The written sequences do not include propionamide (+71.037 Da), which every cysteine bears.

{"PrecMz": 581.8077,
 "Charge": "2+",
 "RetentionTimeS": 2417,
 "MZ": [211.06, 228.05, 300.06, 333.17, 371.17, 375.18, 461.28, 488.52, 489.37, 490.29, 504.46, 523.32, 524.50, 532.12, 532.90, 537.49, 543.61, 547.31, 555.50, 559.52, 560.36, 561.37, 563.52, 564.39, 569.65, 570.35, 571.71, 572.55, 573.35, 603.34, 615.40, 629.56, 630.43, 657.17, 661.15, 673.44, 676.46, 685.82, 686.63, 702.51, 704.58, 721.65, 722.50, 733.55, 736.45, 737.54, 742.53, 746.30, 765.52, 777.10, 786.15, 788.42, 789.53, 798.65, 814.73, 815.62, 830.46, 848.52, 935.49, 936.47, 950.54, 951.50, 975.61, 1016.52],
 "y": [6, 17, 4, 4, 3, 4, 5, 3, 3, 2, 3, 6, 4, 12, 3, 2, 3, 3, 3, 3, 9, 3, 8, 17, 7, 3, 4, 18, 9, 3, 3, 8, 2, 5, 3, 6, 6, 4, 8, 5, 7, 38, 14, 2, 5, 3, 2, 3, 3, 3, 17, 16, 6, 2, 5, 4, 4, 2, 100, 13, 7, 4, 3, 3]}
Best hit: VQFDIVQGEK
Confidence in the match: secure
PTMs: none
Error: -1.8 ppm
Matched intensity: 48%
Cleavages seen: 8 of 9
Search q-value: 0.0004
Precursor neutral mass: 1161.601 Da
Residues the ladder does not order: G8-E9
Interpreted peaks: y(3) = 333.17, y(4) = 461.28, y(5) = 560.36, y(6) = 673.44, y(7) = 788.42, y(8) = 935.49, y(9)^2+ = 532.12, b(2) = 228.05, b(3) = 375.18, b(4) = 490.29, b(5) = 603.34, b(6) = 702.51, b(7) = 830.46, b(9) = 1016.52, b(2)-17 = 211.06, precursor-18^2+ = 572.55, y(5) M+1 = 561.37, y(7) M+1 = 789.53, y(8) M+1 = 936.47

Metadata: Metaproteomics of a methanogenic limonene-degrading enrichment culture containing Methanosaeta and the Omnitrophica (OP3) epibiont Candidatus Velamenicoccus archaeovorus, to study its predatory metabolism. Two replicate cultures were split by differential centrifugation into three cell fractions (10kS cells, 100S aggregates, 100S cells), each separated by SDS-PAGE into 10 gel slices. Peptides were produced with trypsin as the protease. Spectra were acquired by CID fragmentation; the instrument was LTQ Orbitrap Velos. The fragment scans are low resolution (about ±0.5 m/z).